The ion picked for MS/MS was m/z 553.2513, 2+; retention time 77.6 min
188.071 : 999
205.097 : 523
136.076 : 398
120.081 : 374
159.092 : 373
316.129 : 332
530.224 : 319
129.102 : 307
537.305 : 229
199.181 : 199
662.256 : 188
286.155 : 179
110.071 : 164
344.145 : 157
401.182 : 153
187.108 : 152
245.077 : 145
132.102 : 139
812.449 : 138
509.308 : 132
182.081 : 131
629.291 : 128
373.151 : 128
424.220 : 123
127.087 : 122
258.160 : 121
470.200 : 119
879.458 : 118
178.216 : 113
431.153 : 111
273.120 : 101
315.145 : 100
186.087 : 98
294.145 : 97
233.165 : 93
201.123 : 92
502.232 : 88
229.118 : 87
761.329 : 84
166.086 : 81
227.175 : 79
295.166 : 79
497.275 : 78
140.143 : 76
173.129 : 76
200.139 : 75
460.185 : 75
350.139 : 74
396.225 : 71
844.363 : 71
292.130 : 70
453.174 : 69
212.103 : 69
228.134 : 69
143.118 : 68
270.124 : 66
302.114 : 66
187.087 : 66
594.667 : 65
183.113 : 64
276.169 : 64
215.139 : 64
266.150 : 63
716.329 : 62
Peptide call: VWDEVSGQW
Assignment confidence: firm
Mods: none | Formula: C51H68N12O16 | Precursor error: +0.4 ppm | Backbone bonds with an ion: 6 of 8 | Neutral mass: 1104.488 Da | Stretches of unproven order: V1-W2, G7-Q8
Fragment ions:
- 205.097: y1+
- 286.155: b2+
- 401.182: b3+
- 530.224: b4+
- 629.291: b5+
- 716.329: b6+
- 187.087: y1-H2O+
- 315.145: y2-H2O+
- 316.129: y2-NH3+
- 373.151: y3-NH3+
- 460.185: y4-NH3+
- 258.160: a2+
- 502.232: a4+
- 273.120: int(SGQ)
- 344.145: int(DEV)
- 431.153: int(WDE)
- 159.092: immonium W

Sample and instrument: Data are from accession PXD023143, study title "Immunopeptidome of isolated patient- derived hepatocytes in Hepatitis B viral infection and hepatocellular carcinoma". Source species: Homo sapiens. The sample: extract: HLA-I bound peptides (immunoprecipitation). Take into account that no protease digestion was applied to these peptides. Spectra were recorded on Orbitrap Fusion Lumos using HCD fragmentation.